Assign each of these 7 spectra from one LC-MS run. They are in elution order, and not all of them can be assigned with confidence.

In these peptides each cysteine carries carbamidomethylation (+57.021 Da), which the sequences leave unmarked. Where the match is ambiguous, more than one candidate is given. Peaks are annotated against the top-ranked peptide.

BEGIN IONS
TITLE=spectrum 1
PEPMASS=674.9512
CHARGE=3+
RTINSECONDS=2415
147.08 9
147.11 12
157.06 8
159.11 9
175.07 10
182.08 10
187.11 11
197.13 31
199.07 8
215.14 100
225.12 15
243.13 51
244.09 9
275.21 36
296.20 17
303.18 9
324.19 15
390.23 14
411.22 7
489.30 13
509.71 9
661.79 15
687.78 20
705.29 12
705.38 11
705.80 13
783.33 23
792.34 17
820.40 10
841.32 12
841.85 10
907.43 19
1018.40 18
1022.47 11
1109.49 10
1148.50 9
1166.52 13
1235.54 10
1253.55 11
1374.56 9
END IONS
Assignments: 147.11 -> y1 +K, 275.21 -> y2 +K, 390.23 -> y3 +D, 489.30 -> y4 +V, 705.38 -> y6 +SE, 820.40 -> y7 +D, 907.43 -> y8 +S, 1022.47 -> y9 +D, 1109.49 -> y10 +S, 1166.52 -> y11 +G, 1253.55 -> y12 +S, 841.32 -> y16++, 243.13 -> b2 +EL, 187.11 -> y3-NH3++, 1148.50 -> y11-H2O, 1235.54 -> y12-H2O, 661.79 -> y13-H3PO4++, 705.29 -> y14-H3PO4++, 792.34 -> y16-H3PO4++, 225.12 -> b2-H2O, 324.19 -> b3-H2O, 411.22 -> b4-H2O, 215.14 -> a2, 147.08 -> internal-SS-CO, 157.06 -> internal-SS-H2O, 175.07 -> internal-SS
Best hit: ELVSSSS[Phospho]SGSDSDSEVDKK
Certainty: moderate
Competing matches: ELVSSSSS[Phospho]GSDSDSEVDKK (very weak); ELVSSS[Phospho]SSGSDSDSEVDKK (very weak)
Positional isomers that this scan does not fully resolve.
Protein: Activated RNA polymerase II transcriptional coactivator p15 (SUB1, F7AF44)

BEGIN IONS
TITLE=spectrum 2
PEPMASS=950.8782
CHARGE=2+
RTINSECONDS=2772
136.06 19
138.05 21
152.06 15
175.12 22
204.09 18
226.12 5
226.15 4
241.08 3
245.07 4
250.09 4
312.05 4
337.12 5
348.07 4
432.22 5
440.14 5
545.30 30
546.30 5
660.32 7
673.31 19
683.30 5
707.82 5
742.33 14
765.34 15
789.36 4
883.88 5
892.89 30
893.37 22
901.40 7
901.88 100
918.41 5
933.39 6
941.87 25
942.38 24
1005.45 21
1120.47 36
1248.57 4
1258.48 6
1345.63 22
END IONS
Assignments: none
Best hit: not identified

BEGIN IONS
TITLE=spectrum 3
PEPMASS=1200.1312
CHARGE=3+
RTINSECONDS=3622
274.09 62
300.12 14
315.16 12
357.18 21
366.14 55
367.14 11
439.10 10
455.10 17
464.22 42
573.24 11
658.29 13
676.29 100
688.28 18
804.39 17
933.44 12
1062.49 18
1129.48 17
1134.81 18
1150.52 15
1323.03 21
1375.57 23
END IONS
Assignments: 464.22 -> y4, 676.29 -> y6 +PD, 804.39 -> y7 +K, 933.44 -> y8 +E, 1062.49 -> y9 +E, 357.18 -> b3 +NLE, 315.16 -> y3-H2O, 658.29 -> y6-H2O, 1375.57 -> y12-H3PO4, 688.28 -> y12-H3PO4++, 367.14 -> internal-AKS[Phospho]
Best hit: NLESEGKPEDEGS[Phospho]TEDEAKS[Phospho]DEEEKPDMEGK
Certainty: very weak
Competing matches: NLES[Phospho]EGKPEDEGSTEDEAKS[Phospho]DEEEKPDMEGK (very weak); NLESEGKPEDEGST[Phospho]EDEAKS[Phospho]DEEEKPDMEGK (very weak)
Positional isomers that this scan does not fully resolve.

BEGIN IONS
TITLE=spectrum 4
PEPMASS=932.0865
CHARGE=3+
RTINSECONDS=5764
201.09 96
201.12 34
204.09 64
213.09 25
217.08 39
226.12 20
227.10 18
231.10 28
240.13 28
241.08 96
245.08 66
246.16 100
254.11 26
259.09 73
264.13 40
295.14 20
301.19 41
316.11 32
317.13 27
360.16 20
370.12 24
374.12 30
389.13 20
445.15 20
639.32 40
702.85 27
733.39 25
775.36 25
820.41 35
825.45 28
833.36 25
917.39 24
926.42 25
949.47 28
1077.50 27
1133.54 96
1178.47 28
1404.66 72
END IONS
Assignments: 301.19 -> y3 +PGK, 733.39 -> y7, 820.41 -> y8 +S, 949.47 -> y9 +E, 1133.54 -> y11 +PS, 1404.66 -> y14 +PSS, 926.42 -> p-NH3+++
Best hit: AYSYVASSS[Phospho]PPLSPSSPSESPTFSPGK
Certainty: very weak
Competing matches: AYSY[Phospho]VASSSPPLSPSSPSESPTFSPGK (very weak); AYSYVASSSPPLS[Phospho]PSSPSESPTFSPGK (very weak); AYS[Phospho]YVASSSPPLSPSSPSESPTFSPGK (very weak)
Positional isomers that this scan does not fully resolve.

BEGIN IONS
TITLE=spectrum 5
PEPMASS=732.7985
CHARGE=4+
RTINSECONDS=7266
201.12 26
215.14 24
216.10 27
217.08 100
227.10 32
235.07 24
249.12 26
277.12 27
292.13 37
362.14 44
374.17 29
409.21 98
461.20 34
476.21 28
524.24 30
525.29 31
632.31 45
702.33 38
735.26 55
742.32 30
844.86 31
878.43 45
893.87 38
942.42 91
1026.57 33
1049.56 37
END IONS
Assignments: 409.21 -> y3 +FSR, 524.24 -> y4 +D, 742.32 -> y6 +AM[Oxidation], 942.42 -> y8 +SL, 893.87 -> y15++, 217.08 -> b2 +SE, 878.43 -> y8-CH4SO, 844.86 -> y15-H3PO4++, 735.26 -> b7-H2O, 201.12 -> internal-SI, 216.10 -> internal-QS, 227.10 -> internal-PE, 235.07 -> internal-SM[Oxidation], 249.12 -> internal-EF-CO, 277.12 -> internal-EF
Best hit: SEQSSM[Oxidation]SIEFGQES[Phospho]PEHSLAM[Oxidation]DFSR
Certainty: moderate
Competing matches: SEQS[Phospho]SM[Oxidation]SIEFGQESPEHSLAM[Oxidation]DFSR (very weak); SEQSS[Phospho]M[Oxidation]SIEFGQESPEHSLAM[Oxidation]DFSR (very weak)
Positional isomers that this scan does not fully resolve.

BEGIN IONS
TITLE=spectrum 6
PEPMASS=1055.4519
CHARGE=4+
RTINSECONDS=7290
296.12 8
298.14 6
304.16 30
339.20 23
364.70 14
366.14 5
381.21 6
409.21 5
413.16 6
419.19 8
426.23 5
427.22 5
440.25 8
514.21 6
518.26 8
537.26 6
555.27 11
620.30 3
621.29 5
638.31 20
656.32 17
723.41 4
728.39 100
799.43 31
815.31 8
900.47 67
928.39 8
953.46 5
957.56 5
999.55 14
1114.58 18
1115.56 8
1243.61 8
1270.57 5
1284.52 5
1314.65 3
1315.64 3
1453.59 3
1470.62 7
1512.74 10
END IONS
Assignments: 304.16 -> y2 +ER, 419.19 -> y3 +D, 518.26 -> y4 +V, 728.39 -> y6 +PL, 364.70 -> y6++, 799.43 -> y7 +A, 900.47 -> y8 +T, 999.55 -> y9 +V, 1114.58 -> y10 +D, 1243.61 -> y11 +E, 1314.65 -> y12 +A, 1512.74 -> y14 +PT, 427.22 -> b4, 555.27 -> b5 +Q, 656.32 -> b6 +T, 1470.62 -> b14, 296.12 -> b3-H2O, 409.21 -> b4-H2O, 537.26 -> b5-H2O, 638.31 -> b6-H2O, 1453.59 -> b14-NH3, 298.14 -> internal-PAE, 339.20 -> internal-PLQ, 413.16 -> internal-PAED, 426.23 -> internal-SPLQ, 440.25 -> internal-PLQT, 514.21 -> internal-PTAED, 1315.64 -> y12 isotope
Best hit: ESPLQTPAEDGSEELGS[Phospho]ETSDAKST[Phospho]PTAEDVTAPLVDER
Certainty: very weak
Competing matches: ESPLQTPAEDGSEELGSETS[Phospho]DAKST[Phospho]PTAEDVTAPLVDER (very weak); ESPLQTPAEDGSEELGSETSDAKS[Phospho]T[Phospho]PTAEDVTAPLVDER (very weak); ESPLQTPAEDGSEELGS[Phospho]ETSDAKS[Phospho]TPTAEDVTAPLVDER (very weak)
Positional isomers that this scan does not fully resolve.

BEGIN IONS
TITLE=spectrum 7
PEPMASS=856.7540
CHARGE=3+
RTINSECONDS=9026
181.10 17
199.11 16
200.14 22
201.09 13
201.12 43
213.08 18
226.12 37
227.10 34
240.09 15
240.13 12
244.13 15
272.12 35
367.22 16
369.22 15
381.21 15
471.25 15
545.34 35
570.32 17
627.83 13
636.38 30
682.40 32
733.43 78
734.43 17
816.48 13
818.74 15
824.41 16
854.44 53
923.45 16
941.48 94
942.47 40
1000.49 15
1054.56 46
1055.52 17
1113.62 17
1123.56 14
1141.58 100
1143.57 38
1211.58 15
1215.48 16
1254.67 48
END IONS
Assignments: 545.34 -> y5, 682.40 -> y6 +H, 854.44 -> y8 +GD, 941.48 -> y9 +S, 471.25 -> y9++, 1054.56 -> y10 +L, 1141.58 -> y11 +S, 1254.67 -> y12 +I, 627.83 -> y12++, 272.12 -> b3 +DGV, 570.32 -> b6 +AKV, 1215.48 -> b11, 923.45 -> y9-H2O, 1123.56 -> y11-H2O, 1000.49 -> y19-H3PO4++, 244.13 -> a3, 200.14 -> internal-AK, 201.12 -> internal-IS
Best hit: DGVAKVS[Phospho]FEDSVISLSGDHSIIGR
Certainty: moderate
Competing matches: DGVAKVSFEDS[Phospho]VISLSGDHSIIGR (very weak)
Positional isomers that this scan does not fully resolve.

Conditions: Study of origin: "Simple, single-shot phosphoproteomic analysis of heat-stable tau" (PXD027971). Organisms in this study: Macaca mulatta and Rattus norvegicus. Protease for the digest: trypsin. Instrument used: Q Exactive.